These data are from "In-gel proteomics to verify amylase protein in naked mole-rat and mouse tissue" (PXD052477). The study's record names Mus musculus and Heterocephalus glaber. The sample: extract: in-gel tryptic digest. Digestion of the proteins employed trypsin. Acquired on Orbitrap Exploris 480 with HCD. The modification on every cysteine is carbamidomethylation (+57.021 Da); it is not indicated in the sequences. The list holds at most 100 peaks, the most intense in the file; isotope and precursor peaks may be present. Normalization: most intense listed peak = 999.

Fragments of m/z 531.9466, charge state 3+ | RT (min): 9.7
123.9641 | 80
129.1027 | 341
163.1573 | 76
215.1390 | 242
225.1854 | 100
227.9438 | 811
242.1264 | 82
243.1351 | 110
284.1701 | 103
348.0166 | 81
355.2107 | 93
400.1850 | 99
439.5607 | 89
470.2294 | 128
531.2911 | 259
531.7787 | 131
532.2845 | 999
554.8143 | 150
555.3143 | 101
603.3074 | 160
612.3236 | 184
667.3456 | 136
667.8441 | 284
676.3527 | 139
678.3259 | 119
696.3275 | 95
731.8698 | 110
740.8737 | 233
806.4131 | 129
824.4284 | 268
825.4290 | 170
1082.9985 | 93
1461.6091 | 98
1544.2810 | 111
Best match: IEQDGVKPEDKAHK
Confidence: very strong
Alternative assignments: none in contention
Explained intensity: 49% | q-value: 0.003 | From protein: Neuromodulin (Gap43, P06837) | Protein positions: 20-33 | Organism: Mus musculus | Precursor neutral mass: 1592.818 Da
Fragment assignments: 129.1027 = y1-H2O+, 667.8441 = y12-NH3++, 824.4284 = y7+, 215.1390 = a2+, 740.8737 = y13++, 612.3236 = y11++, 825.4290 = y7+ isotope, 554.8143 = y10++, 676.3527 = y12++, 667.3456 = y12-H2O++, 806.4131 = y7-H2O+, 470.2294 = int(KPED), 678.3259 = int(PEDKAH), 243.1351 = b2+, 731.8698 = y13-H2O++, 284.1701 = y2+, 555.3143 = y10++ isotope, 400.1850 = int(QDGV), 355.2107 = y3+